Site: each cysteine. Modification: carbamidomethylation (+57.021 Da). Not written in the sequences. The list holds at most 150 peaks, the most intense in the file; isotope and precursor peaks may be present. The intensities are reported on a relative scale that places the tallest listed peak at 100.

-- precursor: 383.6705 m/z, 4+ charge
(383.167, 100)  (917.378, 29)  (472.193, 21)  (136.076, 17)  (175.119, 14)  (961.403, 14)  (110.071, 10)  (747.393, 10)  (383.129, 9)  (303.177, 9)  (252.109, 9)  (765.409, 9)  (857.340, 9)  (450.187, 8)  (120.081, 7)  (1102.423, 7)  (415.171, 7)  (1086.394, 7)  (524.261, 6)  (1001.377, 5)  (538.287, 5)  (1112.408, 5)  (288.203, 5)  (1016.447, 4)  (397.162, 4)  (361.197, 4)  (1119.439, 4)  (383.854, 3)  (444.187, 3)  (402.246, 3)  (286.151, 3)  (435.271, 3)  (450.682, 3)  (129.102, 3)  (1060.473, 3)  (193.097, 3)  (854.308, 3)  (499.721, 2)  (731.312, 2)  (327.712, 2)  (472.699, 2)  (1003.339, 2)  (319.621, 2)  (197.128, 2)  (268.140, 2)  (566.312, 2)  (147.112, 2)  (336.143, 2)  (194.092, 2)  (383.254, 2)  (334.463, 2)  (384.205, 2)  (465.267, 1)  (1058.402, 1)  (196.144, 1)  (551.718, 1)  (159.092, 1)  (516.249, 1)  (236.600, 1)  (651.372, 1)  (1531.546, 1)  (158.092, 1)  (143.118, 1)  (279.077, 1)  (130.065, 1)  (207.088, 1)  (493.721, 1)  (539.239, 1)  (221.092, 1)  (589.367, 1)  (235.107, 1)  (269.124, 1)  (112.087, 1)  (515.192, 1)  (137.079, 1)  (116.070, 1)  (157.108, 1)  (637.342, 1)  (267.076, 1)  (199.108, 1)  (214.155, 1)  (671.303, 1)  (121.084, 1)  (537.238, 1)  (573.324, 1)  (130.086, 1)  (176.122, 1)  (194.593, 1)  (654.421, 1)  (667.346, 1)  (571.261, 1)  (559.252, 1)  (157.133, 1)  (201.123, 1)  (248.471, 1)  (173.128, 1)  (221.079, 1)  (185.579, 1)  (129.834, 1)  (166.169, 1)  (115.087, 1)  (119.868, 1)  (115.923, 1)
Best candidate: HNYGVGESFTVQR and a calcium ion in place of two protons (+37.947 Da), position not fixed by the fragments
Conf.: probable
Annotated peaks: [(175.119, "y1"), (303.177, "y2"), (402.246, "y3"), (961.403, "y8"), (1060.473, "y9"), (559.252, "y10++"), (252.109, "b2"), (415.171, "b3"), (472.193, "b4"), (236.600, "b4++"), (571.261, "b5"), (515.192, "b9++"), (157.108, "y1-H2O"), (158.092, "y1-NH3"), (286.151, "y2-NH3"), (397.162, "b3-H2O"), (1112.408, "b10-H2O"), (173.128, "internal TV-CO"), (193.097, "internal YG-CO"), (201.123, "internal TV"), (221.092, "internal YG"), (235.107, "internal SF"), (110.071, "H immonium"), (112.087, "R-NH3 immonium"), (120.081, "F immonium"), (136.076, "Y immonium"), (121.084, "F immonium iso1"), (137.079, "Y immonium iso1"), (176.122, "y1 iso1")]

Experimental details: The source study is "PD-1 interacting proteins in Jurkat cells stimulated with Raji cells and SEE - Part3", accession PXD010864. The sample material stems from Homo sapiens. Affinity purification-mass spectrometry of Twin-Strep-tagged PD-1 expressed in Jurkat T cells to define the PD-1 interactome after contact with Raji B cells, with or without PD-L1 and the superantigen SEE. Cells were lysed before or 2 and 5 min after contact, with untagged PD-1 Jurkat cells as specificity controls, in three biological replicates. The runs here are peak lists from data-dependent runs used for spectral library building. Recorded for this sample: strain: Jurkat T cells with Raji B cells; material: cell lysate; extract: Strep-Tactin affinity purification of PD-1 complexes. The protease used was trypsin. Instrument = Orbitrap Fusion Lumos. Where isotope peaks gave a fragment's charge, it was converted to its singly charged m/z.